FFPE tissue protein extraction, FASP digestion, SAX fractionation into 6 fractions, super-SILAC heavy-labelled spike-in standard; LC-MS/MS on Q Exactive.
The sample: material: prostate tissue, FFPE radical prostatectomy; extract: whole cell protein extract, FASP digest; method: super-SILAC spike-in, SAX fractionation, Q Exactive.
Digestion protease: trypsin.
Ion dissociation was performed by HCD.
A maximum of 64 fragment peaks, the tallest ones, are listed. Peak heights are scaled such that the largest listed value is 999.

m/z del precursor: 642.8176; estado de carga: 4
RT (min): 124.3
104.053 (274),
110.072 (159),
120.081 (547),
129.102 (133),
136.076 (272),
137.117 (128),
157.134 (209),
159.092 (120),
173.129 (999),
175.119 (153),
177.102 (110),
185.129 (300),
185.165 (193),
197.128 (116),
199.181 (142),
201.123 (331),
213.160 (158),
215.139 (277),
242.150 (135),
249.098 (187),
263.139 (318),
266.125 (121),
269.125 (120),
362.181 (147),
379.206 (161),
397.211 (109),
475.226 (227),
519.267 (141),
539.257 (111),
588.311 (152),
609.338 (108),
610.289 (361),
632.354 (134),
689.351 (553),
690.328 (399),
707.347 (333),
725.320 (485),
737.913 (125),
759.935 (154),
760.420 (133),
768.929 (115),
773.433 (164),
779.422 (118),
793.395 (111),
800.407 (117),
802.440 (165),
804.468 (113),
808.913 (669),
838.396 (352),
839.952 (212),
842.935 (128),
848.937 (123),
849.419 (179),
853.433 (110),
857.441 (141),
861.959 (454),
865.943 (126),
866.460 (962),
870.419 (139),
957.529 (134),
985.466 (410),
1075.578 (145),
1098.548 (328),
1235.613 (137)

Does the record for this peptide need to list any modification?
Yes - deamidation on N17.

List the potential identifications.
QHIVNDMNPGNLHLFIN(deam)AYNSR
Estimated confidence: high

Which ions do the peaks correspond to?
808.91: y14++ | 120.08: immonium F | 725.32: y6+ | 985.47: y8+ | 690.33: b6-NH3+ | 610.29: y5+ | 838.40: b7+ | 707.35: b6+ | 1098.55: y9+ | 104.05: immonium M | 136.08: immonium Y | 249.10: b2-NH3+ | 379.21: b3+ | 110.07: immonium H | 175.12: y1+ | 362.18: b3-NH3+ | 519.27: internal-PGNLH | 1235.61: y10+ | 632.35: internal-PGNLHL | 865.94: y15++ | 266.13: b2+ | 269.13: internal-NPG | 800.41: y14-NH3++ | 539.26: y4+

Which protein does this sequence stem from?
Protein NDRG1 (NDRG1, Q92597), residues 213 to 234.